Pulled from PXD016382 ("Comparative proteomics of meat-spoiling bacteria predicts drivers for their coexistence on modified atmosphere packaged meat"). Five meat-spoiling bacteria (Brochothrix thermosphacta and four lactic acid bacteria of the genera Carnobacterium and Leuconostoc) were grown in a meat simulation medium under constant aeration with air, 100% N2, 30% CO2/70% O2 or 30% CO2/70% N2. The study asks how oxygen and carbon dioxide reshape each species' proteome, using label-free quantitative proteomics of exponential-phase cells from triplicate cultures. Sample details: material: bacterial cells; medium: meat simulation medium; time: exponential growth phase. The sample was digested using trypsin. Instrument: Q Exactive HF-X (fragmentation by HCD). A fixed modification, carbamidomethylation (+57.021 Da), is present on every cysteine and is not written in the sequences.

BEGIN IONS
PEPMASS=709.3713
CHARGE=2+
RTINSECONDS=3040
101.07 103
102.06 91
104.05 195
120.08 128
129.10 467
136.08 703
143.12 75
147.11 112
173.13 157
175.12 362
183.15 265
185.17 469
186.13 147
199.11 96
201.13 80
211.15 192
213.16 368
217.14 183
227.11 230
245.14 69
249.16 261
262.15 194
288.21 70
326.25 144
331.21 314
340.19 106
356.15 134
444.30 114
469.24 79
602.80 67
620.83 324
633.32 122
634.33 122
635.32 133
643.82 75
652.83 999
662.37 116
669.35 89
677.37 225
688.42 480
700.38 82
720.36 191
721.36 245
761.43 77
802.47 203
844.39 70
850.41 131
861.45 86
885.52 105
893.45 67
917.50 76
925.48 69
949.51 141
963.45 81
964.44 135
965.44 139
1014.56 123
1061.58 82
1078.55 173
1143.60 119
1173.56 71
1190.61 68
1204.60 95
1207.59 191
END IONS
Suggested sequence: LPEEM[+15.9949]NPFLGVR
ID confidence: almost certain
Monoisotopic mass: 1416.7071 Da | Share of listed intensity explained: 44% | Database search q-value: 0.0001 | Precursor neutral mass: 1416.728 Da
Annotation:
| m/z | ion |
|---|---|
| 175.12 | y1 |
| 331.21 | y3 |
| 444.30 | y4 |
| 688.42 | y6 |
| 802.47 | y7 |
| 949.51 | y8 |
| 1078.55 | y9 |
| 1207.59 | y10 |
| 652.83 | y11++ |
| 211.15 | b2 |
| 340.19 | b3 |
| 469.24 | b4 |
| 1014.56 | y9-CH4SO |
| 1143.60 | y10-CH4SO |
| 620.83 | y11-CH4SO++ |
| 643.82 | y11-H2O++ |
| 183.15 | a2 |
| 677.37 | prec-CH4SO++ |
| 356.15 | PEE internal |
| 102.06 | imm. E |
| 104.05 | imm. M |
| 120.08 | imm. F |